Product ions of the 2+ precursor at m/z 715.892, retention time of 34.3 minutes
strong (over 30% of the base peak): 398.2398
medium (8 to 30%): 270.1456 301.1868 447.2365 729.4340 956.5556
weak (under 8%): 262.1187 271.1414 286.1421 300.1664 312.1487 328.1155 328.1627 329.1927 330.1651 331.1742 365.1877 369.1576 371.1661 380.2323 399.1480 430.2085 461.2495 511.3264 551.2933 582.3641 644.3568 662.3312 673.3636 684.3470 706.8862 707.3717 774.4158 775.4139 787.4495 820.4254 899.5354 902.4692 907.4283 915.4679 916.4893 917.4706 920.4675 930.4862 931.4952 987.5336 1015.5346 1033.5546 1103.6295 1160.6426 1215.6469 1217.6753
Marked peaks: y3 at 301.1868, y4 at 398.2398, y5 at 511.3264, y6 at 582.3641, y7 at 729.4340, y9 at 899.5354, y10 at 956.5556, y11 at 1103.6295, y12 at 1160.6426, y13 at 1217.6753, b4 at 271.1414, b5 at 328.1627, b11 at 920.4675, b12 at 1033.5546, y4-H2O at 380.2323, b9-H2O at 684.3470, b12-H2O at 1015.5346, a5 at 300.1664, prec-H2O++ at 706.8862, int GGF at 262.1187
Ranked matches:
1. GGVGGFGGLFALPPGK, near certain
Mods: none | Formula: C68H103N17O17 | Species: Myxococcus xanthus | Peptide ends: one end was not made by the enzyme | Residues whose order the peaks leave open: G1-V3, G8-L9, P14-K16

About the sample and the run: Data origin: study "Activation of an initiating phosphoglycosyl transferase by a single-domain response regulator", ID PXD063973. Sample organism: Myxococcus xanthus DK 1622. Cleavage enzyme: trypsin. The spectra come from Orbitrap Exploris 480, and fragmentation was by HCD.